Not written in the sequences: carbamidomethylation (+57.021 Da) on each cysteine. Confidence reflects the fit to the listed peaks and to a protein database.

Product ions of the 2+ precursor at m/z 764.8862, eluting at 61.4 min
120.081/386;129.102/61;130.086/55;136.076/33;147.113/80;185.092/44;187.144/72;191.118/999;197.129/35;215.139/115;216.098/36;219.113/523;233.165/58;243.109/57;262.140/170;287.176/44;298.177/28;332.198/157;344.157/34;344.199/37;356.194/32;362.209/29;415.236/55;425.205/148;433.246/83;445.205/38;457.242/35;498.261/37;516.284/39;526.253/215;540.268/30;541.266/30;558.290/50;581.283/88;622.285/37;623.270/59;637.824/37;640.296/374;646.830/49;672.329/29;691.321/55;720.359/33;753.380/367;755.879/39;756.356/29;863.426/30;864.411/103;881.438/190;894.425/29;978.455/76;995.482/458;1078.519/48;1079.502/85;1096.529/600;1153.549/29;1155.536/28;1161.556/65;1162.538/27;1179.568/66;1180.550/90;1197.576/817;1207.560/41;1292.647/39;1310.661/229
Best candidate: AFLTTNQLNTYDK
How sure: firm, 99%
Mods: none | Elemental formula: C68H105N17O23 | Intensity explained: 90% | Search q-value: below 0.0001 | Protein match: Zeta-carotene desaturase (KIW84_063968, A0A9D5A5I4) | Protein's organism: Pisum sativum | Measured neutral mass: 1527.758 Da | Stretches of unproven order: A1-F2
Interpreted peaks:
120.081/386 = immonium F;129.102/61 = y(1)-H2O;130.086/55 = y(1)-NH3;136.076/33 = immonium Y;147.113/80 = y(1);185.092/44 = ?;187.144/72 = int(LT-CO);191.118/999 = a(2);197.129/35 = int(LT-H2O);215.139/115 = int(LT);216.098/36 = int(TN);219.113/523 = b(2);233.165/58 = ?;243.109/57 = int(NQ);262.140/170 = y(2);287.176/44 = ?;298.177/28 = ?;332.198/157 = b(3);344.157/34 = int(TNQ);344.199/37 = int(FLT-H2O);356.194/32 = int(NQL);362.209/29 = int(FLT);415.236/55 = b(4)-H2O;425.205/148 = y(3);433.246/83 = b(4);445.205/38 = int(TTNQ);457.242/35 = int(TNQL);498.261/37 = ?;516.284/39 = b(5)-H2O;526.253/215 = y(4);540.268/30 = ?;541.266/30 = ?;558.290/50 = ?;581.283/88 = ?;622.285/37 = y(5)-H2O;623.270/59 = y(5)-NH3;637.824/37 = ?;640.296/374 = y(5);646.830/49 = y(11)-H2O 2+;672.329/29 = ?;691.321/55 = ?;720.359/33 = y(12)-H2O 2+;753.380/367 = y(6);755.879/39 = p-H2O 2+;756.356/29 = ?;863.426/30 = y(7)-H2O;864.411/103 = y(7)-NH3;881.438/190 = y(7);894.425/29 = ?;978.455/76 = y(8)-NH3;995.482/458 = y(8);1078.519/48 = y(9)-H2O;1079.502/85 = y(9)-NH3;1096.529/600 = y(9);1153.549/29 = ?;1155.536/28 = ?;1161.556/65 = ?;1162.538/27 = ?;1179.568/66 = y(10)-H2O;1180.550/90 = y(10)-NH3;1197.576/817 = y(10);1207.560/41 = ?;1292.647/39 = y(11)-H2O;1310.661/229 = y(11)

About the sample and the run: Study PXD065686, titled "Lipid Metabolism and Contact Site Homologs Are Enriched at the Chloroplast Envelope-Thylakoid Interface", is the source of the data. Species of origin: Lathyrus oleraceus. Experimental condition: material: chloroplast membrane fraction; extract: sucrose gradient membrane fraction, in-gel tryptic digest. The protease here was trypsin. The data come from Orbitrap Eclipse.